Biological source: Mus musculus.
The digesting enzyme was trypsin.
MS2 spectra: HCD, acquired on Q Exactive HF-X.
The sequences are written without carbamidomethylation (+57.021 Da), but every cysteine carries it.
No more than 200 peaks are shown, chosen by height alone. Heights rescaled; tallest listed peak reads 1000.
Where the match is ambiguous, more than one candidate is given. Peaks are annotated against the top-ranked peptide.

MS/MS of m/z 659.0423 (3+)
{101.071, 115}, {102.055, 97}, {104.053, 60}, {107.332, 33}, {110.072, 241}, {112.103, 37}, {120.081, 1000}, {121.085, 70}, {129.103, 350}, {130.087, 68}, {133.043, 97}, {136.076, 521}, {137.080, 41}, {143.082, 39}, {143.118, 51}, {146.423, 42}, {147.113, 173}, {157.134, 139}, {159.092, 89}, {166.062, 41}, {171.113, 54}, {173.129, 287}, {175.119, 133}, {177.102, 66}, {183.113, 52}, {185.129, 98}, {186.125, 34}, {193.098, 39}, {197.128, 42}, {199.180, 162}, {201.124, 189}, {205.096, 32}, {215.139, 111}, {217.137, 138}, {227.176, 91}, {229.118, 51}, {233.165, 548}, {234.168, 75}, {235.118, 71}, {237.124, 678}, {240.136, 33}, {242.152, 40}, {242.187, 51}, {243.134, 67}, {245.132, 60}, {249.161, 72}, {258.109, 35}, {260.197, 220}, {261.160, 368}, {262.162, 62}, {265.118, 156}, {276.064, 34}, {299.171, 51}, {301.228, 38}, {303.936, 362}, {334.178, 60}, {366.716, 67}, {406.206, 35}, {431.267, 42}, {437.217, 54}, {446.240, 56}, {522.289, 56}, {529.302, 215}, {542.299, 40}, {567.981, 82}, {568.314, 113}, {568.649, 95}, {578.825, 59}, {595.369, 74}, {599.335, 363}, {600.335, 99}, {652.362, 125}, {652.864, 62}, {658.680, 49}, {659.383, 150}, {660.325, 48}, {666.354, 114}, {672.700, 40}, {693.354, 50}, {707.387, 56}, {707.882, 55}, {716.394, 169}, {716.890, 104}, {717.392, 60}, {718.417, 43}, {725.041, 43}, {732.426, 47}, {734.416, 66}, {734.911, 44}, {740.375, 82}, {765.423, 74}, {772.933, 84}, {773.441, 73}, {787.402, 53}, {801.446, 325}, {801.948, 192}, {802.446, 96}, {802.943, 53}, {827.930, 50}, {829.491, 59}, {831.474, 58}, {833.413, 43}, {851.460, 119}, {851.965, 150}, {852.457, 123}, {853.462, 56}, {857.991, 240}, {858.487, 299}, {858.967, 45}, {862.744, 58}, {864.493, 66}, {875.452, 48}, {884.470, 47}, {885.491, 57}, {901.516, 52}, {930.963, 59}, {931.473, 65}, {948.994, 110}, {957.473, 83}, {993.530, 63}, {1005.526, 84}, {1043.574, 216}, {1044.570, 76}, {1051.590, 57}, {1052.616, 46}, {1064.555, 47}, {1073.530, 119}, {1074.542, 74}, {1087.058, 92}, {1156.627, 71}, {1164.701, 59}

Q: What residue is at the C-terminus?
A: Arginine (R)

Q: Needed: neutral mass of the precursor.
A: 1974.105 Da [(m/z − 1.00728) × 3].

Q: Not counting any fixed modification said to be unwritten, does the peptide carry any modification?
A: Negative.

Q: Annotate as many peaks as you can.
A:
  175.119 y1 +R
  599.335 y5
  885.491 y8 +SAK
  1043.574 y10 +GT
  522.289 y10^2+
  578.825 y11^2+ +L
  652.362 y12^2+ +F
  716.394 y13^2+ +Q
  772.933 y14^2+ +L
  801.446 y15^2+ +G
  857.991 y16^2+ +L
  261.160 b2 +FL
  431.267 b4 +LG
  243.134 y4-NH3^2+
  707.387 y13-H2O^2+
  233.165 a2
  299.171 int GLQ
  446.240 int GLQF
  101.071 Imm-Q
  104.053 Imm-M
  120.081 Imm-F
  121.085 Imm-F 13C
  234.168 a2 13C
  262.162 b2 13C
  600.335 y5 13C
  652.864 y12^2+ 13C
  716.890 y13^2+ 13C
  717.392 y13^2+ 13C2
  773.441 y14^2+ 13C
  801.948 y15^2+ 13C
  802.446 y15^2+ 13C2
  802.943 y15^2+ 13C3
  858.487 y16^2+ 13C
  1044.570 y10 13C

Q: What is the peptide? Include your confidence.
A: FLLGLQFLGTSAKPPMVR [90%]

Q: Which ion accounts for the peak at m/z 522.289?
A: The ion observed at m/z 522.289 is y10^2+. It represents the last 10 residues (GTSAKPPMVR), charge 2+.

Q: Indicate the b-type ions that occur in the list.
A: b2 and b4.

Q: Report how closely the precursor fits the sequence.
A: Calculated m/z 659.0448 implies an error of -3.7 ppm.